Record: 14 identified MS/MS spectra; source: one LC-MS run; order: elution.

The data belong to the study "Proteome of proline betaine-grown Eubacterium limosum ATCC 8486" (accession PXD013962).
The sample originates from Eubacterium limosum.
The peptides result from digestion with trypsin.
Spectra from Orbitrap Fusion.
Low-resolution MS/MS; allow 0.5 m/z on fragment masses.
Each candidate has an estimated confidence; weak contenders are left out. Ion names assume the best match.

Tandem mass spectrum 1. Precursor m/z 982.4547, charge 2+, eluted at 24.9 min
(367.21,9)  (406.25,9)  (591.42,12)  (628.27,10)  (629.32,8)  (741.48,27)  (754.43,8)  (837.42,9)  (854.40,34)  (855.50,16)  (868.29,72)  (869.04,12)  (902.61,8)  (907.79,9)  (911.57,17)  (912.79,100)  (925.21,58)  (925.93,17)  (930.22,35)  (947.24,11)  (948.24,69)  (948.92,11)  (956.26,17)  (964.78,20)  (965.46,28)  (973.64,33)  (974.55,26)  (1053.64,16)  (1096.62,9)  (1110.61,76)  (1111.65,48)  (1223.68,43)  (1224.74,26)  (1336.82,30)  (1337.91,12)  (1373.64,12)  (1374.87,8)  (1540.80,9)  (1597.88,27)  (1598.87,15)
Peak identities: y6 at 591.42 | y7 +Y at 754.43 | y10 +GQN at 1053.64 | y11 +G at 1110.61 | y12 +I at 1223.68 | y13 +I at 1336.82 | y16 +GGF at 1597.88 | y17^2 +H at 868.29 | y18^2 +N at 925.21 | b3 +DNH at 367.21 | b6 +GGF at 628.27 | b7 +I at 741.48 | b8 +I at 854.40 | b9 +G at 911.57 | b11 +GQ at 1096.62 | b13 +NY at 1373.64 | b8-NH3 at 837.42 | b4-H2O or y4 at 406.25 | y15 or b15-H2O at 1540.80 | prec-H2O^2 at 973.64 | b8+i at 855.50 | y11+i at 1111.65 | y12+i at 1224.74 | y13+i at 1337.91 | y16+i at 1598.87
Rank 1: DNHGGFIIGGQNYGQGSSR
Est. probability: 0.99
Could also be: -
PTMs: none
Elemental formula: C82H122N28O29
Precursor error: +0.8 ppm
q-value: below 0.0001

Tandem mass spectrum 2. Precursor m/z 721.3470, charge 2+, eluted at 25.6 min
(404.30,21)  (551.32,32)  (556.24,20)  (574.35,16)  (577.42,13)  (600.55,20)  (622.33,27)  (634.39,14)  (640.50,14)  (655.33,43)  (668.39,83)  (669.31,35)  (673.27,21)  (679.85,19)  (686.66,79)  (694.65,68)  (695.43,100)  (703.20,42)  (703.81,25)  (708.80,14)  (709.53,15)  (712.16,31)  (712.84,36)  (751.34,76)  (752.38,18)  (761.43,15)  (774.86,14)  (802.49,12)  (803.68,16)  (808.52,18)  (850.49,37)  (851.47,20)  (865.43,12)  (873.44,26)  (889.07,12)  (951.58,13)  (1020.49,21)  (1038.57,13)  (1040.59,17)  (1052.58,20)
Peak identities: y3 +QEK at 404.30 | y4 +F at 551.32 | y5 +A at 622.33 | y6 +E at 751.34 | y7 +V at 850.49 | y8 +T at 951.58 | y9 +T at 1052.58 | y10^2 +M(+15.99) at 600.55 | b9 at 1038.57 | b5-H2O at 574.35 | b6-H2O at 673.27 | b7-H2O at 802.49 | b8-H2O at 873.44 | b9-H2O at 1020.49 | prec-H2O^2 at 712.84 | y6+i at 752.38 | y7+i at 851.47
Rank 1: ELM(+15.99)TTVEAFQEK
Est. probability: 0.99
Could also be: -
PTMs: oxidation on M3
Elemental formula: C62H100N14O23S
Precursor error: -0.8 ppm
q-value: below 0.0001

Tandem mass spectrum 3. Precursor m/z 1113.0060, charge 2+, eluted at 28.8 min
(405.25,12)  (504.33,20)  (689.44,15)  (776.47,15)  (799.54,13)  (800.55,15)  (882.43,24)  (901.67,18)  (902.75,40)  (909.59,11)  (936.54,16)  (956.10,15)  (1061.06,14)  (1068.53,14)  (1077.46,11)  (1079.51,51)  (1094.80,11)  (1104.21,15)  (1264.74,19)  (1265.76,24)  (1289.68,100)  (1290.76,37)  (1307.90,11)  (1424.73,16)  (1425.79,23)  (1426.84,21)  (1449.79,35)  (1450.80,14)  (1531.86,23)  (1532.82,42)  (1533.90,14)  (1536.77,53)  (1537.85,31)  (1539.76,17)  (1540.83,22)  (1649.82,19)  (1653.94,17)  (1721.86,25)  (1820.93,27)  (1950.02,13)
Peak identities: y3 +EEK at 405.25 | y4 +V at 504.33 | y9 at 1079.51 | y11 +PL at 1289.68 | y12 +C(+57.02) at 1449.79 | y13 +S at 1536.77 | y14 +I at 1649.82 | y16^2 +TC(+57.02) at 956.10 | b6 at 689.44 | b7 +S at 776.47 | b8 +C(+57.02) at 936.54 | b15 at 1721.86 | b16 +V at 1820.93 | b17 +E at 1950.02 | prec-H2O^2 at 1104.21 | y11+i at 1290.76 | y12+i at 1450.80 | y13+i at 1537.85
Rank 1: TNVTC(+57.02)ISC(+57.02)PLGC(+57.02)QMVVEEK
Est. probability: 0.99
Could also be: -
PTMs: carbamidomethylation on C5, carbamidomethylation on C8 and carbamidomethylation on C12
Elemental formula: C90H153N25O32S4
Precursor error: -1.0 ppm
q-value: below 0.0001

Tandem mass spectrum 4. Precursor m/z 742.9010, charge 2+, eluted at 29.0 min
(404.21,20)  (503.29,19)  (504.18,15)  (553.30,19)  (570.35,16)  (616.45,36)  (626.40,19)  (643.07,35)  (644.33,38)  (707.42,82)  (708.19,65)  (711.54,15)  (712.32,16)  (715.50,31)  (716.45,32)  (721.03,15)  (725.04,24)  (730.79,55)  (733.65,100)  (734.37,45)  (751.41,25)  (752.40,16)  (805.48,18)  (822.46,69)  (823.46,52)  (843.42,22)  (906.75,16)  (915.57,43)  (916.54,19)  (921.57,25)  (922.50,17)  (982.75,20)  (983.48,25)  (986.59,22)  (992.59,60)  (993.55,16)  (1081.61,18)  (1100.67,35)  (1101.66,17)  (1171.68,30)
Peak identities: y4 at 404.21 | y5 +V at 503.29 | y6 +I at 616.45 | y9 +DAI at 915.57 | y10 +A at 986.59 | y11 +N at 1100.67 | y12 +A at 1171.68 | y13^2 +I at 643.07 | y14^2 +E at 707.42 | b6 at 570.35 | b11 at 1081.61 | y7-H2O at 711.54 | b6-NH3 at 553.30 | prec-H2O^2 at 733.65 | y9+i at 916.54 | y11+i at 1101.66
Rank 1: AEIANADAIIVAADK
Est. probability: 0.99
Could also be: -
PTMs: none
Elemental formula: C64H109N17O23
Precursor error: -0.5 ppm
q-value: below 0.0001

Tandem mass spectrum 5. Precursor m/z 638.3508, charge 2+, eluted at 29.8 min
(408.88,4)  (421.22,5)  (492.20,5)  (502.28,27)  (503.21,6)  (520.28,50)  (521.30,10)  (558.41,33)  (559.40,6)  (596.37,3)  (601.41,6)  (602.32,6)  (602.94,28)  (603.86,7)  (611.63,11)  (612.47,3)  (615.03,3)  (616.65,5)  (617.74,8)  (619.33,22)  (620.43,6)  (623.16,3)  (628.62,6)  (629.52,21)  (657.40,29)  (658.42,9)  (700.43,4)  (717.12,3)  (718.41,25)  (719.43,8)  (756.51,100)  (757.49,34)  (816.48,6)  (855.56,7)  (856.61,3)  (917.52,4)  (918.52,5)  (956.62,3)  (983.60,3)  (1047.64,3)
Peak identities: y6 at 558.41 | y7 +V at 657.40 | y8 +V at 756.51 | y9 +V at 855.56 | y10 +T at 956.62 | b4 at 421.22 | b5 +V at 520.28 | b6 +V at 619.33 | b7 +V at 718.41 | b5-H2O at 502.28 | b7-H2O at 700.43 | a5 at 492.20 | prec-H2O^2 at 629.52 | b5+i at 521.30 | y6+i at 559.40 | b6+i at 620.43 | y7+i at 658.42 | b7+i at 719.43 | y8+i at 757.49 | y9+i at 856.61
Rank 1: GFDTVVVPSLGGK
Est. probability: 0.90
Could also be: -
PTMs: none
Elemental formula: C58H94N14O18
Precursor error: -0.0 ppm
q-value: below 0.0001

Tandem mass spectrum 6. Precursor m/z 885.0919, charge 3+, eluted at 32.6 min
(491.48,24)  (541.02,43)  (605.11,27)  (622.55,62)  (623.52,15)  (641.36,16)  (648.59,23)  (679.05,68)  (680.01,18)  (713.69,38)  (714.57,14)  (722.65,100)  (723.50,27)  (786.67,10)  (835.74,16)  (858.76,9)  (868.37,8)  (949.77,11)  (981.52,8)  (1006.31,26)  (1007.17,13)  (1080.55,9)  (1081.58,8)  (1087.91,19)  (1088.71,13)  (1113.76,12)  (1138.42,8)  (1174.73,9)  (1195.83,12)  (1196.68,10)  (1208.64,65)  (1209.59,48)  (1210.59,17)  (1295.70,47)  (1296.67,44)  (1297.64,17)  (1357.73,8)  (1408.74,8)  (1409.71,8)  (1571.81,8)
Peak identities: y5 at 641.36 | y10 at 1208.64 | y10^2 at 605.11 | y11 +S at 1295.70 | y11^2 at 648.59 | y12 +L at 1408.74 | y13 +Y at 1571.81 | y13^2 at 786.67 | y14^2 or y22-H2O^3 at 835.74 | y10+i at 1209.59 | y11+i at 1296.67 | y12+i at 1409.71
Rank 1: MHSFNPVGLVYLSPNNEIYTDSR
Est. probability: 0.90
Could also be: -
PTMs: none
Elemental formula: C118H177N31O37S
Precursor error: -3.9 ppm
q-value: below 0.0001

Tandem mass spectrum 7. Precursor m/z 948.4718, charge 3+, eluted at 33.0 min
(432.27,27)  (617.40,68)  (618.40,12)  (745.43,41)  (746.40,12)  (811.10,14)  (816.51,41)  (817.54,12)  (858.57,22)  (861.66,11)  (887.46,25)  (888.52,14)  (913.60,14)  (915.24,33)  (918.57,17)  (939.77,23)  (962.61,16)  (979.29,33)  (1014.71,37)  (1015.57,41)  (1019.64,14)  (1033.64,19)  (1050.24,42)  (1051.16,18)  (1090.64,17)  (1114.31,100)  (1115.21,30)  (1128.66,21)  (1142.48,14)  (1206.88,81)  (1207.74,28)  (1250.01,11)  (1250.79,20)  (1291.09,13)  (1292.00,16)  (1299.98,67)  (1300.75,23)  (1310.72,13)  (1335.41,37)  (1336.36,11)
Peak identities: y4 at 432.27 | y6 +GQ at 617.40 | y7 +Q at 745.43 | y8 +A at 816.51 | y9 +A at 887.46 | y10 +Q at 1015.57 | y11 +L at 1128.66 | b16^2 at 858.57 | b17^2 +L at 915.24 | b18^2 +Q at 979.29 | b19^2 +A at 1014.71 | b20^2 +A at 1050.24 | b21^2 +Q at 1114.31 | b22^2 +G at 1142.48 | b23^2 +Q at 1206.88 | b24^2 +S at 1250.01 | b25^2 +V at 1299.98 | b26^2 +A at 1335.41 | y6+i at 618.40 | y7+i at 746.40 | y8+i at 817.54 | y9+i at 888.52
Rank 1: AGVKPEDVDEVLM(+15.99)GC(+57.02)VLQAAQGQSVAR
Est. probability: 0.90
Could also be: -
PTMs: oxidation on M13 and carbamidomethylation on C15
Elemental formula: C118H199N35O42S2
Precursor error: -0.6 ppm
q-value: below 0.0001

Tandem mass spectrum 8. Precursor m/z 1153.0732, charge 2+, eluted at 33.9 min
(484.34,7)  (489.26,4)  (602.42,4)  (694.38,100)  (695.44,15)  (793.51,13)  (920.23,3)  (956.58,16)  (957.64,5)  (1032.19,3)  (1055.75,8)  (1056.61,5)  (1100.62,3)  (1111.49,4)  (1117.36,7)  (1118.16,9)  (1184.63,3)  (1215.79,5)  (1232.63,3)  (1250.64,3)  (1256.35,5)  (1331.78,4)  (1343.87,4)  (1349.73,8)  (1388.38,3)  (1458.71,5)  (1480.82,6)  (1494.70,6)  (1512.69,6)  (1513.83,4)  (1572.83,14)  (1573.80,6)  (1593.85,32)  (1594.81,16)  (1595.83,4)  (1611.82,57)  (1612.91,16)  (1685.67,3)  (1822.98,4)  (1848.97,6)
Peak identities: y4 at 484.34 | y6 +PI at 694.38 | y7 +V at 793.51 | y8 +Y at 956.58 | y9 +V at 1055.75 | y10 +C(+57.02) at 1215.79 | y11 +Q at 1343.87 | y12 +D at 1458.71 | y13 +N at 1572.83 | y15 +YI at 1848.97 | y17^2 +LT at 1032.19 | b10 at 1250.64 | b11 +V at 1349.73 | b12 +Y at 1512.69 | b13 +V at 1611.82 | b5-H2O at 602.42 | b10-H2O at 1232.63 | b11-H2O at 1331.78 | b12-H2O at 1494.70 | b13-H2O at 1593.85 | y6+i at 695.44 | y8+i at 957.64 | y9+i at 1056.61 | b12+i at 1513.83 | y13+i at 1573.80 | b13+i at 1612.91
Rank 1: EILTYINDQC(+57.02)VYVPISYSK
Est. probability: 0.99
Could also be: -
PTMs: carbamidomethylation on C10
Elemental formula: C105H161N23O33S
Precursor error: -1.3 ppm
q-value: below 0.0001

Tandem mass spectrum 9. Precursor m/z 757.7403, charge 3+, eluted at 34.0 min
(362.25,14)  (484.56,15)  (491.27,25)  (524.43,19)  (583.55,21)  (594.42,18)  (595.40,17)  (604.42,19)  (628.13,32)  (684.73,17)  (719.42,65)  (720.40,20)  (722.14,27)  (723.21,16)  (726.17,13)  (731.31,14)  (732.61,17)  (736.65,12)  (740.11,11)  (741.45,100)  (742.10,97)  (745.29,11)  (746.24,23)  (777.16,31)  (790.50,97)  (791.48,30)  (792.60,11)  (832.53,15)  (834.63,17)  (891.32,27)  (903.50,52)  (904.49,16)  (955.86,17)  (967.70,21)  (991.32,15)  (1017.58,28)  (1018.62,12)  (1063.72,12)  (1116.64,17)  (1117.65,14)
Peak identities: y4 at 362.25 | y5 +E at 491.27 | y6 +I at 604.42 | y7 +D at 719.42 | y8 +A at 790.50 | y9 +L at 903.50 | y10 +N at 1017.58 | b5 at 524.43 | b10 at 967.70 | b13^2 +SEA at 628.13 | b15^2 +NL at 741.45 | b16^2 +A at 777.16 | b17^2 +D at 834.63 | b18^2 +I at 891.32 | b19^2 +E at 955.86 | b20^2 +A at 991.32 | b12-H2O^2 at 583.55 | b15-H2O^2 at 732.61 | y7+i at 720.40 | y8+i at 791.48 | y9+i at 904.49 | y10+i at 1018.62
Rank 1: TPIVIATTGLSEANLADIEAGSK
Est. probability: 0.90
Could also be: -
PTMs: none
Elemental formula: C98H167N25O36
Precursor error: -0.7 ppm
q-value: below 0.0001

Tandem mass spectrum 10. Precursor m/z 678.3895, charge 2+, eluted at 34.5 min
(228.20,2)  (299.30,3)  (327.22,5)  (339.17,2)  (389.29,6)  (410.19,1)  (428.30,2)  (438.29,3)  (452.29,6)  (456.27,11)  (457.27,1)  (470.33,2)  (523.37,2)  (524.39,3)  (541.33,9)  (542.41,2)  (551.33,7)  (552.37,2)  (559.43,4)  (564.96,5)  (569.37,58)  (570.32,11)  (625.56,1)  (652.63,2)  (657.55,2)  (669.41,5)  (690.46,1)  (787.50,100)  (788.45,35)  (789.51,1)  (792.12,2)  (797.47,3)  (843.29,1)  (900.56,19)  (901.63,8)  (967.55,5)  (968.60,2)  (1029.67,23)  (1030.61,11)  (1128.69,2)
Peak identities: y3 +TLR at 389.29 | y5 +GL at 559.43 | y7 +PM at 787.50 | y8 +I at 900.56 | y9 +E at 1029.67 | y10^2 +V at 564.96 | b3 +GGL at 228.20 | b4 +V at 327.22 | b5 +E at 456.27 | b6 +I at 569.37 | b8 +PM at 797.47 | b10 +GL at 967.55 | b5-H2O at 438.29 | b6-H2O at 551.33 | a4 at 299.30 | a6 or y5-H2O at 541.33 | prec-H2O^2 at 669.41 | b5+i at 457.27 | b6+i at 570.32 | y7+i at 788.45 | y8+i at 901.63 | b10+i at 968.60 | y9+i at 1030.61
Rank 1: GGLVEIPMGLTLR
Est. probability: 0.99
Could also be: -
PTMs: none
Elemental formula: C60H106N16O17S
Precursor error: +0.1 ppm
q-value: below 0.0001

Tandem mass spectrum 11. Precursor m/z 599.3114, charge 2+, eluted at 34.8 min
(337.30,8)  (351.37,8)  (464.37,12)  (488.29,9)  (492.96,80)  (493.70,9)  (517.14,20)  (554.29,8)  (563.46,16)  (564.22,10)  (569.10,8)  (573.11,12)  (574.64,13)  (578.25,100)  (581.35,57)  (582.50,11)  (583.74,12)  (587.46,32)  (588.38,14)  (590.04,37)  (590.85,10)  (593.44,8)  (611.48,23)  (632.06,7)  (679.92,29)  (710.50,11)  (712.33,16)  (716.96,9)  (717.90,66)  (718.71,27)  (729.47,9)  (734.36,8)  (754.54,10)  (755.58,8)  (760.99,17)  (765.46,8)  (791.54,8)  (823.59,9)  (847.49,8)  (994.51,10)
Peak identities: y3 +FGK at 351.37 | y4 +L at 464.37 | y5 +V at 563.46 | y7 +DL at 791.54 | b7 at 734.36 | b8 +L at 847.49 | b9 +F at 994.51 | prec-H2O^2 at 590.04
Rank 1: SGDFDLVLFGK
Est. probability: 0.90
Could also be: -
PTMs: none
Elemental formula: C56H84N12O17
Precursor error: +0.4 ppm
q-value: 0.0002

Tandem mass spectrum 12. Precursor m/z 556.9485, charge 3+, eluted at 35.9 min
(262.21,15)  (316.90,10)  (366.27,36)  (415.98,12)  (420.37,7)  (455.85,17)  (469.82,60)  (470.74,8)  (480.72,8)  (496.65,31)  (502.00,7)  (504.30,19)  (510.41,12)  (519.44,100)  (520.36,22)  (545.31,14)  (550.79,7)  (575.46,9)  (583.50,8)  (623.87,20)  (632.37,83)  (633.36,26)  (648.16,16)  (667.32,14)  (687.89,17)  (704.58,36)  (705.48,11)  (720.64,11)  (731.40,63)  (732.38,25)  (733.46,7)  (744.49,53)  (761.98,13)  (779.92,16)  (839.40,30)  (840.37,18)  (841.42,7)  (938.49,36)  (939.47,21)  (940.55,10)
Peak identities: y2 +DK at 262.21 | y4 +EI at 504.30 | y5 +Q at 632.37 | y5^2 at 316.90 | y6 +V at 731.40 | y6^2 at 366.27 | y7^2 +V at 415.98 | y9^2 +GD at 502.00 | y10^2 +F at 575.46 | b5 at 667.32 | b7 +GD at 839.40 | b7^2 at 420.37 | b8 +V at 938.49 | b8^2 at 469.82 | b9^2 +V at 519.44 | b10^2 +Q at 583.50 | b11^2 +E at 648.16 | b12^2 +I at 704.58 | b9-H2O^2 at 510.41 | y5+i at 633.36 | y6+i at 732.38 | b7+i at 840.37 | b8+i at 939.47
Rank 1: FIQMFGDVVQEIDK
Est. probability: 0.99
Could also be: -
PTMs: none
Elemental formula: C76H117N17O23S
Precursor error: +0.5 ppm
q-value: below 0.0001

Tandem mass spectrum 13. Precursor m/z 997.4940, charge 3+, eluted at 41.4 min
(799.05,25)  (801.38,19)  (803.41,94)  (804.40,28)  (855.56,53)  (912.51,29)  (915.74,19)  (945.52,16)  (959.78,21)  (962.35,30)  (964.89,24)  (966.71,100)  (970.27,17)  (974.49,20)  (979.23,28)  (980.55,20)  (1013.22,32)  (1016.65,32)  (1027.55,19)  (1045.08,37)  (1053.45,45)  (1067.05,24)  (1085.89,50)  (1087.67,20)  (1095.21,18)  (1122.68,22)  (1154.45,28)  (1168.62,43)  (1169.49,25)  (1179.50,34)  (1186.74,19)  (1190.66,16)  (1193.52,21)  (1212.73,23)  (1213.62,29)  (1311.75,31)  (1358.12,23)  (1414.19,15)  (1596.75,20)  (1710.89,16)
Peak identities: y6 at 803.41 | y7 +Y at 966.71 | y8 +S at 1053.45 | y9 +D at 1168.62 | y19^2 at 1067.05 | b8 at 801.38 | b10 +GS at 945.52 | b11 +A at 1016.65 | b13 +PV at 1212.73 | b14 +V at 1311.75 | b17 +GVE at 1596.75 | b17^2 at 799.05 | b18^2 +I at 855.56 | b21^2 +LDS at 1013.22 | b26^2 at 1358.12 | y17-H2O^2 at 979.23 | b22-H2O^2 at 1085.89 | y6+i at 804.40 | y9+i at 1169.49
Rank 1: GLPFLSGEGSAPVVGVEILDSYPEDWEK
Est. probability: 0.90
Could also be: -
PTMs: none
Elemental formula: C137H204N30O45
Precursor error: +0.2 ppm
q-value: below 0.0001

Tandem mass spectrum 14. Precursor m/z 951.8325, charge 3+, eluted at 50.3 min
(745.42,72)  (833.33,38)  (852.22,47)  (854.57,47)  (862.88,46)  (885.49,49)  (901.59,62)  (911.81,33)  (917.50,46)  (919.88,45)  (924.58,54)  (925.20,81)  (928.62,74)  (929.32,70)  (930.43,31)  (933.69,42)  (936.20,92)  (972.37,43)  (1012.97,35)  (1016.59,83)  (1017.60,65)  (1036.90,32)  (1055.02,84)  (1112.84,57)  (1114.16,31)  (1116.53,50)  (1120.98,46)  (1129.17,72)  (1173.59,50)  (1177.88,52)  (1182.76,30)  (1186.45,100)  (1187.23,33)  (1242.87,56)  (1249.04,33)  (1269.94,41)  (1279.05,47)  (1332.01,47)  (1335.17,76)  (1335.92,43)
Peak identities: y6 at 745.42 | y8 +GV at 901.59 | y9 +D at 1016.59 | y20^2 at 1129.17 | y21^2 +N at 1186.45 | y22^2 +L at 1242.87 | y24^2 +NA at 1335.17 | b16^2 at 862.88 | b17^2 +I at 919.88 | b20^2 +DGV at 1055.02 | b21^2 +D at 1112.84 | y9+i at 1017.60
Rank 1: ALNALNSEVLEDLDKVIDGVDLDNIR
Est. probability: 0.90
Could also be: -
PTMs: none
Elemental formula: C122H205N33O45
Precursor error: -0.4 ppm
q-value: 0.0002